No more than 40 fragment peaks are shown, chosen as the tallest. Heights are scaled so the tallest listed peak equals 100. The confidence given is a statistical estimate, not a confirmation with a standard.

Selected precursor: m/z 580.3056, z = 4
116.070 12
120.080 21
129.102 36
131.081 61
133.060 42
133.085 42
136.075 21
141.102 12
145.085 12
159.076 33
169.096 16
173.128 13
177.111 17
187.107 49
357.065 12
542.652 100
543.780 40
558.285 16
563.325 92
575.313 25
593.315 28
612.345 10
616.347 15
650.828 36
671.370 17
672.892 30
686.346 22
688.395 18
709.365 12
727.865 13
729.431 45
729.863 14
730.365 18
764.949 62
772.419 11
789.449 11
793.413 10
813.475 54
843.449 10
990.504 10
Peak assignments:
y_1 133.060
y_5 575.313
y_6 688.395
y_7 789.449
b_2 159.076
b_6 612.345
b_13^2 729.863
y_6-NH3 671.370
y_7-NH3 772.419
y_8-NH3 843.449
a_2 131.081
immonium Y 136.075
b_13^2 iso1 730.365
Peptide call: SAPSLRPKDYEVDATLKSLNN
Confidence in the match: high
Close rivals: none in contention
PTMs: none; Monoisotopic mass: 2317.1914 Da; Intensity explained: 26%; Bonds covered: 7 of 20; Organism: Homo sapiens; Order not fixed by the main ion series: S1-A2, P3-R6, P7-D13, K17-N20

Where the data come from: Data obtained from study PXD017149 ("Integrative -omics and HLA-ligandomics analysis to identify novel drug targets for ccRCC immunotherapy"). Sample from Homo sapiens. Conditions of this sample: material: tumor tissue; clinical group: clear cell renal cell carcinoma; extract: HLA class II peptides (Tü39 and L243 immunoprecipitation). Was there a digestion step? No, the peptides were measured without protease treatment. Spectra were acquired by HCD fragmentation; the instrument was LTQ Orbitrap.